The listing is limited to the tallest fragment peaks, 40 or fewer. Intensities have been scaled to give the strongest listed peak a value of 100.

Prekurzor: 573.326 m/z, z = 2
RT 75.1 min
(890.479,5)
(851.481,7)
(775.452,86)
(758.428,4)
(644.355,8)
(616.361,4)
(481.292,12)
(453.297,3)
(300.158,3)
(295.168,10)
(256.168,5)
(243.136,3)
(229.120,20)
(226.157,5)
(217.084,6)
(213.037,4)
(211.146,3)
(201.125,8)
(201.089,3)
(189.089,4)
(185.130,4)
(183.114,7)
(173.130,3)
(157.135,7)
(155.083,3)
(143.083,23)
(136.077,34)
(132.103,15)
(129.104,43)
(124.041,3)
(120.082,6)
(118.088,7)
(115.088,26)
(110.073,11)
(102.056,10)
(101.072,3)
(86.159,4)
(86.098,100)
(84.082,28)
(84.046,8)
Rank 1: AAIDPRVQYL - very high
Modifications: none; Elemental formula: C52H84N14O15; Calculated monoisotopic mass: 1144.6241 Da; Share of listed intensity explained: 71%; Backbone bonds with an ion: 5 of 9; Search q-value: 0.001; Protein: Terminal uridylyltransferase 4 (TUT4, Q5TAX3); Protein's organism: Homo sapiens; Order not fixed by the main ion series: P5-Q8
Fragment ions:
84.05,imm. Q-NH3
86.10,imm. L/I
101.07,imm. Q
115.09,a2
132.10,y1
136.08,imm. Y
143.08,b2
157.14,internal-AI-CO
185.13,internal-AI
201.13,internal-ID-CO
229.12,internal-ID
256.17,b3
295.17,y2
300.16,internal-AID
481.29,internal-PRVQ
644.36,internal-PRVQY
758.43,y6-NH3
775.45,y6
851.48,b8
890.48,y7

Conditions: The biological material was derived from Homo sapiens. Experimental condition: strain: HAP1; material: cultured cells; extract: HLA class I immunopeptides (W6/32 immunoprecipitation). Proteolytic digestion was not part of the sample preparation. Measured on Q Exactive HF (HCD).